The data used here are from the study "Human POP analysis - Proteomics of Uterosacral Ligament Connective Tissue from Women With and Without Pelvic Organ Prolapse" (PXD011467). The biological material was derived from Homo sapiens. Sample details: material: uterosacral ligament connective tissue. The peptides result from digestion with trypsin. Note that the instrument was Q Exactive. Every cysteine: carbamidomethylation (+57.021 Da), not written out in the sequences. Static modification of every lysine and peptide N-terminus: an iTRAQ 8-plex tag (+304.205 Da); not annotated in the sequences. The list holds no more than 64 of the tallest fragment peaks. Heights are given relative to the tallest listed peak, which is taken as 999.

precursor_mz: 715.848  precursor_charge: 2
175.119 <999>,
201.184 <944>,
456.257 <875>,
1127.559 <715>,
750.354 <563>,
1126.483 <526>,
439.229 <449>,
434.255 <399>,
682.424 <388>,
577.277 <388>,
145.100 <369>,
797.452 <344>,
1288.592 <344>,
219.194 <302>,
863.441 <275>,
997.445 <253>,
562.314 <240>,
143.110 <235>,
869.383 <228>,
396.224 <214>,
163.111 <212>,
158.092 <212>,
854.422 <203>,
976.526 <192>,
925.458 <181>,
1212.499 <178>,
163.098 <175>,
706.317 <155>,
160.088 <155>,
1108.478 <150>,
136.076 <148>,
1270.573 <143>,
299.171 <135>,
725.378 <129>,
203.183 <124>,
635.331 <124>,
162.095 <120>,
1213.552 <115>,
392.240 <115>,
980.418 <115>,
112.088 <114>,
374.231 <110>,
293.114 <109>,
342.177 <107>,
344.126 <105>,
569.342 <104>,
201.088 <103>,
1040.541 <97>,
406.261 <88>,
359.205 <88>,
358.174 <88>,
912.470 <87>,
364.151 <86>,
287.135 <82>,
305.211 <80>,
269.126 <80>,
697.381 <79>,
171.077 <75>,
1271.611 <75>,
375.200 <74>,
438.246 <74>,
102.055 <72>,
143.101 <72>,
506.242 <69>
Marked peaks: {"y1": 175.119, "y3": 375.200, "y4": 506.242, "y5": 577.277, "y6": 706.317, "y7": 869.383, "y8": 997.445, "b1": 434.255, "b2": 562.314, "b3": 725.378, "b4": 854.422, "b5": 925.458, "y1-NH3": 158.092, "y2-NH3": 287.135, "y3-NH3": 358.174, "y8-NH3": 980.418, "a1": 406.261, "a3": 697.381, "internal YEA": 364.151, "immonium E": 102.055, "immonium R-NH3": 112.088, "immonium Y": 136.076, "whole tag": 305.211}
Suggested sequence: EQYEAMAER
Certainty: high
Chemical formula: C53[13C]7H95N16[15N]O21S; Calculated monoisotopic mass: 1429.6814 Da; Matched intensity: 31%; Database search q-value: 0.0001; Protein match: Keratin, type I cytoskeletal 13 (KRT13, P13646); Location: 279-287; Neutral mass: 1429.681 Da; Residues whose order the peaks leave open: A7-E8
Probably mixed in: SQDDIIPPSR [z=2] - y3 359.205, y4 456.257, y5 569.342, b3 635.331, y6 682.424, b4 750.354, y7 797.452, b5 863.441, b6 976.526, y9 1040.541